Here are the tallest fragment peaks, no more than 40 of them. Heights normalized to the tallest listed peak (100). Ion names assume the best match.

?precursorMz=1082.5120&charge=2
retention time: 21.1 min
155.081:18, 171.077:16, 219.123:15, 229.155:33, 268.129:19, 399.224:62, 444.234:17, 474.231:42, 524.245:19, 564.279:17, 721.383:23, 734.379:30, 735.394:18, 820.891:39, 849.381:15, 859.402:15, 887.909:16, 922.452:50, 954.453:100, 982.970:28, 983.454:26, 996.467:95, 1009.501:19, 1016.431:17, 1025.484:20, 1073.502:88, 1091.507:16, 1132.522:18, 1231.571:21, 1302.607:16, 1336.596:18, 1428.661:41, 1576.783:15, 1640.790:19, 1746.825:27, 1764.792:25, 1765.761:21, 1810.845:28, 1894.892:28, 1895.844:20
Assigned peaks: 474.231 (y4), 1073.502 (y10), 1231.571 (y12), 1302.607 (y13), 1640.790 (y17), 820.891 (y17++), 1810.845 (y19), 954.453 (y20++), 982.970 (y21++), 524.245 (b7), 1091.507 (b14), 268.129 (int GPP(ox))
Interpretation: GAAGPP(ox)GPP(ox)GAAGTP(ox)GLQGMP(ox)GER (confidence 35%)
Observed mass: 2163.009 Da

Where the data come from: The sample was prepared from Homo sapiens. Experimental condition: material: dermis (de-epithelialized skin); extract: 0.5 M sodium chloride (loosely bound ECM fraction). Peptides were produced with trypsin as the protease. Spectra from Q Exactive.